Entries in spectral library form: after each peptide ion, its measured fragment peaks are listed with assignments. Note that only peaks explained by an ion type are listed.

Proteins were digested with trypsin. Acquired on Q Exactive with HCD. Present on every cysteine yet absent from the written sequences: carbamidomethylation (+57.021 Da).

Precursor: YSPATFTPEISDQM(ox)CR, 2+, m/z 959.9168
136.075	5	imm Y
169.097	9	internal PA
175.118	6	y1
252.133	14	internal PAT-H2O
270.144	13	internal PAT
417.211	7	internal PATF
419.191	5	b4
502.225	6	b5-H2O
518.259	14	internal PATFT
520.239	5	b5
576.244	6	y9²⁺
610.240	8	y4
649.296	8	b6-H2O
667.303	4	b6
750.343	12	b7-H2O
768.353	9	b7
802.868	4	y14-CH4SO²⁺
812.297	15	y6
825.860	15	y14-H2O²⁺
834.866	27	y14²⁺
925.377	5	y7
1087.479	22	y9-CH4SO
1151.476	100	y9
1188.527	12	y10-CH4SO
1252.523	31	y10
1399.588	20	y11
1500.637	13	y12
P(correct): 0.99

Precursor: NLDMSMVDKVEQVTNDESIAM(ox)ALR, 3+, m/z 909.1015
200.138	100	a2
211.107	14	b2-NH3
228.133	80	b2
288.202	12	y2
343.160	51	b3
359.238	15	y3
474.202	8	b4
506.275	15	y4
513.312	12	y5-CH4SO
543.222	9	b5-H2O
561.227	11	b5
577.310	56	y5
690.398	22	y6
695.819	17	b12²⁺
713.429	9	y7-CH4SO
777.424	40	y7
791.354	9	b7
795.879	10	b14²⁺
903.423	10	precursor-NH3³⁺
906.483	32	y8
957.501	10	y9-CH4SO
967.971	12	y17²⁺
1017.517	16	y18²⁺
1021.494	38	y9
1071.542	12	y10-CH4SO
1083.024	16	y19²⁺
1117.533	11	y10-H2O
1118.527	16	y10-NH3
1126.545	25	y20²⁺
1133.525	20	b10
1135.534	59	y10
1172.585	22	y11-CH4SO
1183.563	11	y21-NH3²⁺
1192.071	15	y21²⁺
1217.585	15	y22-CH4SO²⁺
1218.574	19	y11-H2O
1219.547	12	b22²⁺
1236.583	74	y11
1241.079	13	y22-NH3²⁺
1249.584	48	y22²⁺
1262.568	30	b11
1335.654	18	y12
1390.635	16	b12
1391.642	17	b12+i
1489.696	17	b13
1592.752	12	y14
P(correct): 0.99

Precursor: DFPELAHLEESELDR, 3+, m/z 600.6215
175.118	28	y1
235.107	100	a2
263.102	11	b2
340.186	10	internal PEL
403.231	7	y3
411.224	6	internal PELA
513.252	65	y13³⁺
548.280	17	internal PELAH
564.264	13	y9²⁺
619.301	14	y5
656.328	19	y11²⁺
711.844	12	y12-H2O²⁺
720.849	23	y12²⁺
748.345	19	y6
769.374	84	y13²⁺
877.384	24	y7
990.470	21	y8
1127.527	14	y9
1198.558	8	y10
P(correct): 0.99

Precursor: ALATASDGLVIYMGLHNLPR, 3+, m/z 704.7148
157.133	100	a2
175.118	17	y1
185.128	78	b2
256.164	21	b3
272.171	19	y2
339.201	17	b4-H2O
499.297	16	y4
607.331	12	y10²⁺
636.354	25	y5
656.859	21	y11²⁺
741.915	15	y13²⁺
742.417	20	y13²⁺+i
806.461	38	y7
842.940	24	y15²⁺
843.443	28	y15²⁺+i
878.458	20	y16²⁺
878.961	23	y16²⁺+i
928.979	17	y17²⁺
937.492	34	y8
956.000	13	y18-NH3²⁺
964.502	22	y18²⁺
1100.561	71	y9
1213.644	56	y10
1312.719	30	y11
P(correct): 0.99

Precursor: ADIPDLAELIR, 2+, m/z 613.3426
86.097	100	imm L/I
102.055	4	imm E
157.133	14	internal LA-CO
159.076	2	a2
175.118	13	y1
183.148	3	internal IP-CO
185.091	6	internal PD-CO
185.127	7	internal LA
187.070	8	b2
211.142	2	internal IP
213.086	15	internal PD
288.200	4	y2
300.155	2	b3
326.171	6	internal DIP
401.284	4	y3
463.767	53	y8²⁺
520.308	5	y9²⁺
530.328	7	y4
601.365	13	y5
714.445	18	y6
829.473	13	y7
926.526	60	y8
P(correct): 0.99

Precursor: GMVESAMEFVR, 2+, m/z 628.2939
102.055	10	imm E
104.053	6	imm M
120.080	37	imm F
159.076	5	internal SA
161.074	38	a2
175.118	31	y1
189.068	69	b2
201.123	24	internal VE-CO
229.117	30	internal VE
288.136	26	b3
421.254	14	y3
550.296	21	y4
681.335	31	y5
752.372	28	y6
821.401	8	y7-H2O
839.402	100	y7
950.433	12	y8-H2O
951.424	5	y8-NH3
968.446	84	y8
1067.515	23	y9
P(correct): 0.99